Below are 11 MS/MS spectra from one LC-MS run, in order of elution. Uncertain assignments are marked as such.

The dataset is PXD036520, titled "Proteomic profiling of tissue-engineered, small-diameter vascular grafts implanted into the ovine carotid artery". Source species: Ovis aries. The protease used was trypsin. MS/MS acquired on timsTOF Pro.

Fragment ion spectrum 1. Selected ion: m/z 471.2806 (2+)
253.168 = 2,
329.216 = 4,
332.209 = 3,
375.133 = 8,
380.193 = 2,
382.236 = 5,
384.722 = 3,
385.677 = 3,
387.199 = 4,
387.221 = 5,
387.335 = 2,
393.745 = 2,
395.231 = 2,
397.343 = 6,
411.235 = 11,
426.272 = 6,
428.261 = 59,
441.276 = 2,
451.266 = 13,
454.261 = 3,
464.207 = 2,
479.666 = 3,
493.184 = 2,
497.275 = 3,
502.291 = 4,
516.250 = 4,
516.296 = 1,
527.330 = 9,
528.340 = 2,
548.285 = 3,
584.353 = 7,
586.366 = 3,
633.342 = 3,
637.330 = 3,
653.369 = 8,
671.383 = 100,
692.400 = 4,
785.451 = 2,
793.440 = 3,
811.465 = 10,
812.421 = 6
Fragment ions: no assignments
Top candidate: none found

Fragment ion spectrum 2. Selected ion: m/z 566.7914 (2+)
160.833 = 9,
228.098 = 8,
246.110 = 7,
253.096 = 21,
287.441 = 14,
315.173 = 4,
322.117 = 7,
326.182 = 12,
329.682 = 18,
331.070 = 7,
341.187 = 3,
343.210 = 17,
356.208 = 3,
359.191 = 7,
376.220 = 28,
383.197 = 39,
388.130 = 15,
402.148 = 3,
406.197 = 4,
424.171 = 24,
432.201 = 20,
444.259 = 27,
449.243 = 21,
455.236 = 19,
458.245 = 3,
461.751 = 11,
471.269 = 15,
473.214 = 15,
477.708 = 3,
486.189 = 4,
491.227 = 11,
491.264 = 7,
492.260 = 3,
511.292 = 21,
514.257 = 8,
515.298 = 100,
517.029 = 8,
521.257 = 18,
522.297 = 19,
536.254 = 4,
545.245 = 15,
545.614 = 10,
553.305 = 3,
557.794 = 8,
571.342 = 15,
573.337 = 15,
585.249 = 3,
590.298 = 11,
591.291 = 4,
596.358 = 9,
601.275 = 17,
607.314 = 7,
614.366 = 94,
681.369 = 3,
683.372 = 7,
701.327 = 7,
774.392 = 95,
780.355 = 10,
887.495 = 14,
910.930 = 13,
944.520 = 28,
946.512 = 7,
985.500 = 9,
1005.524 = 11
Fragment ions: 343.210 y3+ +PAR; 444.259 y4+ +T; 515.298 y5+ +A; 614.366 y6+ +V; 774.392 y7+ +C(+57.02); 246.110 b3+ +STG; 359.191 b4+ +L; 326.182 y3-NH3+; 596.358 y6-H2O+; 228.098 b3-H2O+; 341.187 b4-H2O+; 557.794 precursor-H2O++
Top candidate: STGLC(+57.02)VATPAR [secure, 99%]
Formula: C46H81N15O16S; Backbone bonds with an ion: 6 of 10; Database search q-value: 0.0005

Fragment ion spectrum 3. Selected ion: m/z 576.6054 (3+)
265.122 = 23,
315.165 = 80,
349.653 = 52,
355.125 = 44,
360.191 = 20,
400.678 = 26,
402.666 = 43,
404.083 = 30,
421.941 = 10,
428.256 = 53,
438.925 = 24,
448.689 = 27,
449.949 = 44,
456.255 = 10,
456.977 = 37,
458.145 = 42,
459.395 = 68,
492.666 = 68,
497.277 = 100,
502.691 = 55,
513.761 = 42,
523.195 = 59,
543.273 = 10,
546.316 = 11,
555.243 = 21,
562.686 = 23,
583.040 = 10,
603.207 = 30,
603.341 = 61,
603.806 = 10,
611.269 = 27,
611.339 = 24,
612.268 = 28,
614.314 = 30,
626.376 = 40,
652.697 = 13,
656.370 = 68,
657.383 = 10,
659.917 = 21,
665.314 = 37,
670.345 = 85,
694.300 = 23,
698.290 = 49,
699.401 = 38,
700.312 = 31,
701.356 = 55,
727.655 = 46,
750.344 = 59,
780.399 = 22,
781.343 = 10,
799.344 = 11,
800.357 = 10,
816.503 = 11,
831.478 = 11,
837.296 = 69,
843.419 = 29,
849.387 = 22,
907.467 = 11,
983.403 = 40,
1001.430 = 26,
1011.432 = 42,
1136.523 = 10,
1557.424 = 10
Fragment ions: 611.269 y5+; 698.290 y6+ +S; 349.653 y6++; 799.344 y7+ +T; 750.344 y14++; 428.256 b4+; 543.273 b5+ +D; 656.370 b6+ +I; 781.343 y7-H2O+; 448.689 y8-H2O++; 983.403 y9-H2O+
Top candidate: DLAKDIASDTSGDYEK [probable, 90%]
Formula: C72H114N18O31; Backbone bonds with an ion: 7 of 15; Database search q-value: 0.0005

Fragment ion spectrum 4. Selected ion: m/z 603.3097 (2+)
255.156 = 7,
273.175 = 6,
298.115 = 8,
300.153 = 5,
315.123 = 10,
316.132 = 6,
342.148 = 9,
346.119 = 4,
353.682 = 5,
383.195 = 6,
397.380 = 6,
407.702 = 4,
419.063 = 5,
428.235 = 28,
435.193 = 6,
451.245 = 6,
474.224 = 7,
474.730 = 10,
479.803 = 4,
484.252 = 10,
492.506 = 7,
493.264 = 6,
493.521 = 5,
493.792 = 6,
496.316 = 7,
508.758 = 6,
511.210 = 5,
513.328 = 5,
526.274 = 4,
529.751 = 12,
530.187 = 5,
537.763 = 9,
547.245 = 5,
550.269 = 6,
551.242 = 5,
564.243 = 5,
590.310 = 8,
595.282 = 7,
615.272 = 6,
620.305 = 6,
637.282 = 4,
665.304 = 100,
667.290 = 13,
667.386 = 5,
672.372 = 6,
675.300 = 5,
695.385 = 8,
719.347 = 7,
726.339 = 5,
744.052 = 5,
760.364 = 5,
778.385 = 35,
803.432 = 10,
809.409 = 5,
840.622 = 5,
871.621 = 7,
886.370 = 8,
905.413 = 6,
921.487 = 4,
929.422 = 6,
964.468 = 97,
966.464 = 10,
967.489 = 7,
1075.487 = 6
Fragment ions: no assignments
Top candidate: unknown

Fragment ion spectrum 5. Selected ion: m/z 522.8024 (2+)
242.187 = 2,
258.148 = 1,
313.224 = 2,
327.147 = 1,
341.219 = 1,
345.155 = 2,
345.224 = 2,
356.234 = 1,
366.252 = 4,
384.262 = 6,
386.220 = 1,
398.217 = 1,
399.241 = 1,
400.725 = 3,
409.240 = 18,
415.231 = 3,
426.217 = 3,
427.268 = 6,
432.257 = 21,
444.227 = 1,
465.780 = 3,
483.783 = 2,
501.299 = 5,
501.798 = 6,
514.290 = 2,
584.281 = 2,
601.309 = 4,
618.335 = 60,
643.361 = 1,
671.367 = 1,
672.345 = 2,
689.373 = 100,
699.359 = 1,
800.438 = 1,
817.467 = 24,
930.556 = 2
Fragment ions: 689.373 y7+; 817.467 y8+ +K; 409.240 y8++; 930.556 y9+ +I; 465.780 y9++; 356.234 b3+ +NIK; 671.367 y7-H2O+; 672.345 y7-NH3+; 800.438 y8-NH3+; 400.725 y8-NH3++; 514.290 precursor-NH3++; 242.187 IK internal
Top candidate: NIKGSKAGNR [uncertain, 55%]

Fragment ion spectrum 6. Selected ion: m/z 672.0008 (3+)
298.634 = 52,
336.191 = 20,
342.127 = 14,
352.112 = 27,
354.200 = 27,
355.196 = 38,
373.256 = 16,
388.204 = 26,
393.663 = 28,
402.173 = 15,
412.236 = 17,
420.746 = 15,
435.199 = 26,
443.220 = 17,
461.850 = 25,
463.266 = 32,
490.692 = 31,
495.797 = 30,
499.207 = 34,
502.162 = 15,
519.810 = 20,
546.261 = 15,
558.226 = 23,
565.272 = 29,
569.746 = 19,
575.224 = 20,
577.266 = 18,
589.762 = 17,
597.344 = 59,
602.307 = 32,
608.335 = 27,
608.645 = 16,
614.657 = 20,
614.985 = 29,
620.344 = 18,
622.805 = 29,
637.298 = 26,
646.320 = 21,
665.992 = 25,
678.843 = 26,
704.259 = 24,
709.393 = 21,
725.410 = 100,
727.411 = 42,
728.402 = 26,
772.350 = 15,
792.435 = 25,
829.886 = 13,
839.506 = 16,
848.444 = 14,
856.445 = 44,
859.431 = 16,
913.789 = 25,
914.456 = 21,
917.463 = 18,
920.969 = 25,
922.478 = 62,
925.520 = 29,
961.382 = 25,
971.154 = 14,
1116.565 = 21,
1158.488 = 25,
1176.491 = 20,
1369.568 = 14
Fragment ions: 373.256 y3+ +VVR; 597.344 y5+ +SH; 725.410 y6+ +Q; 925.520 y8+ +SI; 463.266 y8++; 519.810 y9++ +L; 727.411 y12++ +C(+57.02)RV; 856.445 y14++ +EE; 920.969 y15++ +E; 1176.491 b9+; 354.200 y6-H2O++; 1158.488 b9-H2O+; 665.992 precursor-H2O+++; 575.224 EEC(+57.02)R internal
Top candidate: (+42.01)-MEEEC(+57.02)RVLSIQSHVVR [secure, 99%]
Formula: C83H140N26O28S2; Backbone bonds with an ion: 9 of 15; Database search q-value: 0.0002

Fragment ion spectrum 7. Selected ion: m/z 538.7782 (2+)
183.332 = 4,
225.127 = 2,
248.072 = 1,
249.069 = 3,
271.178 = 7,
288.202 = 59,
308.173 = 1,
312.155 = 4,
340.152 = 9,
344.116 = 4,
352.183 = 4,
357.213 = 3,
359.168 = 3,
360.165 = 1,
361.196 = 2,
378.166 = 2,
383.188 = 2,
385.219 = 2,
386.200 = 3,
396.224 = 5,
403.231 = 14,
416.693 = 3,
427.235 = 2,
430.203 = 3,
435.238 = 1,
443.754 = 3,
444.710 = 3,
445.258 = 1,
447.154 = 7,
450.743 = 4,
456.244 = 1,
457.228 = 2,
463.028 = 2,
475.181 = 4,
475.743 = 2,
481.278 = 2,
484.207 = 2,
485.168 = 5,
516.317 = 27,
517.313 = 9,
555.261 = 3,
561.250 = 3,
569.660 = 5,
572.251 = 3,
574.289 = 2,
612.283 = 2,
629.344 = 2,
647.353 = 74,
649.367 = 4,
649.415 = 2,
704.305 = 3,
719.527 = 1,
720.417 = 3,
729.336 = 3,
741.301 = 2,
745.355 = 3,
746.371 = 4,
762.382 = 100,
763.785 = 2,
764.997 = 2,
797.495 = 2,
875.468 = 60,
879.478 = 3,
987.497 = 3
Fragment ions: no assignments
Top candidate: none found
A peptide near this m/z would explain some peaks: AEIDMLDIR, charge 2, m/z 538.28; its peaks: 288.202 y2+; 403.231 y3+; 516.317 y4+; 647.353 y5+; 762.382 y6+; 875.468 y7+

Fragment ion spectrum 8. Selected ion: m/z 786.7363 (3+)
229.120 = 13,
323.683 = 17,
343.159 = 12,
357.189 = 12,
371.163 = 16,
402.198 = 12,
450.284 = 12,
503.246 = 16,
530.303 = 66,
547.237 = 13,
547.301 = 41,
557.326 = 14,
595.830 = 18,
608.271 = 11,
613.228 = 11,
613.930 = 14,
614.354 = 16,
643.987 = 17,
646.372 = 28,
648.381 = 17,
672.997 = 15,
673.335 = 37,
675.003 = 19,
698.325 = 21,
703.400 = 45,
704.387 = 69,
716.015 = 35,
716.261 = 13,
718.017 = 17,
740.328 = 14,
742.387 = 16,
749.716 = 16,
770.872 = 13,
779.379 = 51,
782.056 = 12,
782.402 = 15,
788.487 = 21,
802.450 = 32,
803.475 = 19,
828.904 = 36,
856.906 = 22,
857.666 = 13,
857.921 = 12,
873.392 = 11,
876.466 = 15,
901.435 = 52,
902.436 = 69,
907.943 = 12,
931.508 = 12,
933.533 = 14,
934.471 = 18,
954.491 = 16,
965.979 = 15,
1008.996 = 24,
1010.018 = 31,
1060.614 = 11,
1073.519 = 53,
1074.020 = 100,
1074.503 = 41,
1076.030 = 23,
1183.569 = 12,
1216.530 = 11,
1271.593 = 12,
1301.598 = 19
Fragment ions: 547.301 y5+; 646.372 y6+ +V; 323.683 y6++; 703.400 y7+ +G; 802.450 y8+ +V; 931.508 y9+ +E; 530.303 y10++ +K; 595.830 y11++ +M; 901.435 y16++; 1008.996 y18++ +SK; 672.997 y18+++; 1073.519 y19++ +E; 716.015 y19+++; 557.326 b5+; 614.354 b6+ +G; 503.246 b9++ +FDE; 856.906 b15++; 402.198 ESKG internal; 1074.020 y19++ isotope
Top candidate: LVESKGFDEYMKEVGVGMALR [secure, 99%]
Formula: C104H168N26O32S2; Backbone bonds with an ion: 12 of 20; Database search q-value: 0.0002

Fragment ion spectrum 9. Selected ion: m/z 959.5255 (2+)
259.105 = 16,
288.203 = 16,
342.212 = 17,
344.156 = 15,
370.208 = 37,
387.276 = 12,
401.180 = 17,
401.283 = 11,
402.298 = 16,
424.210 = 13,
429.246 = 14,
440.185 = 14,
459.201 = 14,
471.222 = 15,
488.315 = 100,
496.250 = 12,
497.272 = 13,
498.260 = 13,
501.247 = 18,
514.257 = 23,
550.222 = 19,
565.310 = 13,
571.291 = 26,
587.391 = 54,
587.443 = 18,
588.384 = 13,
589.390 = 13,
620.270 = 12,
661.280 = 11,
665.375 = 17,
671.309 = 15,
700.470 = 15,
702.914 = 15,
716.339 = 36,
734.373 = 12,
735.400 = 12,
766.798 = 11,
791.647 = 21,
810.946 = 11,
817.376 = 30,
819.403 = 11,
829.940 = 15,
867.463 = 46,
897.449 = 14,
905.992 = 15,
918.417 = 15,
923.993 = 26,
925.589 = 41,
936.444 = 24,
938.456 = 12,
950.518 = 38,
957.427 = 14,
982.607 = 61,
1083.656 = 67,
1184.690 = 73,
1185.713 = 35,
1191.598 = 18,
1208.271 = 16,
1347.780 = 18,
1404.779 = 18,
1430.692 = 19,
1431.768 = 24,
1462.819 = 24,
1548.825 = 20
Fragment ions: 288.203 y2+ +LR; 401.283 y3+ +L; 488.315 y4+ +S; 587.391 y5+ +V; 700.470 y6+ +L; 925.589 y9+ +PGA; 982.607 y10+ +G; 1083.656 y11+ +T; 1184.690 y12+ +T; 1347.780 y13+ +Y; 1404.779 y14+ +G; 1548.825 y16+ +SG; 867.463 y19++ +GGA; 923.993 y20++ +L; 370.208 b5+; 514.257 b7+ +SG; 571.291 b8+ +G; 936.444 b11+ +YTT; 665.375 y13-H2O++; 829.940 y18-H2O++; 496.250 b7-H2O+; 716.339 b9-H2O+; 817.376 b10-H2O+; 918.417 b11-H2O+; 342.212 a5+; 950.518 precursor-H2O++
Top candidate: ALGGASGGYTTGPGALVSLLR [secure, 99%]
Formula: C84H140N24O27; Backbone bonds with an ion: 14 of 20; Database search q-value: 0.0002

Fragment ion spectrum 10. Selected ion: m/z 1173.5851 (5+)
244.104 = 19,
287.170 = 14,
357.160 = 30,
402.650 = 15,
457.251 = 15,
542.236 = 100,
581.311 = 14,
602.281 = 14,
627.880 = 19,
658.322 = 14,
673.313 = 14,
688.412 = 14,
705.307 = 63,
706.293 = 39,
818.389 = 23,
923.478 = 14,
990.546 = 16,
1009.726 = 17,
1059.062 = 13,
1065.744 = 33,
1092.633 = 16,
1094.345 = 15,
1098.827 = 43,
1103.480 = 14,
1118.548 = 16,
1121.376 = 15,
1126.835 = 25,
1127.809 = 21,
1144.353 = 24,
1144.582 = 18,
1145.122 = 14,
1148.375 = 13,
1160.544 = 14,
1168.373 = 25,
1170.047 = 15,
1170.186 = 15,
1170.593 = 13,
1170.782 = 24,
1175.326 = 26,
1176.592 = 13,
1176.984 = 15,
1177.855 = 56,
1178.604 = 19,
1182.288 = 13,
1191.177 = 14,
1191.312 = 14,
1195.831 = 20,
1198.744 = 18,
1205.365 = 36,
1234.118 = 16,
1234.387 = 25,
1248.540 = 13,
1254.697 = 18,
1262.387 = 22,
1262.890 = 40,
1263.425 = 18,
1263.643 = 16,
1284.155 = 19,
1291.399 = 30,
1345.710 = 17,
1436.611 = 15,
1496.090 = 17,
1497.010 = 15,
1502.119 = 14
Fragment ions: no assignments
Top candidate: no reliable match

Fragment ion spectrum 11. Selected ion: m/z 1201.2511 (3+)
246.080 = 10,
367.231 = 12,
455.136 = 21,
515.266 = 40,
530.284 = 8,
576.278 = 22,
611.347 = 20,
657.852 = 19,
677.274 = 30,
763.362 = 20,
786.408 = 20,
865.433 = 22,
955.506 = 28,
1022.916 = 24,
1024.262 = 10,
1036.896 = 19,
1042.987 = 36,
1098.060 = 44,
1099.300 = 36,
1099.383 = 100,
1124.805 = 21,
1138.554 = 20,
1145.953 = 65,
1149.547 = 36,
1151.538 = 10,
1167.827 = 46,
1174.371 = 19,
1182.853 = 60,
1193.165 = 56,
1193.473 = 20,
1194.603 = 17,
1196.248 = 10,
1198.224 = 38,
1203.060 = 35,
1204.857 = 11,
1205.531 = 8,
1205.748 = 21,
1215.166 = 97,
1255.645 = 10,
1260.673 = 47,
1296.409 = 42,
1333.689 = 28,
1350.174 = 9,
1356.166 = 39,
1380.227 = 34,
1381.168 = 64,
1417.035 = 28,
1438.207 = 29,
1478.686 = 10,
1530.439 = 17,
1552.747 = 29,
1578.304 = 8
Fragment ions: no assignments
Top candidate: unknown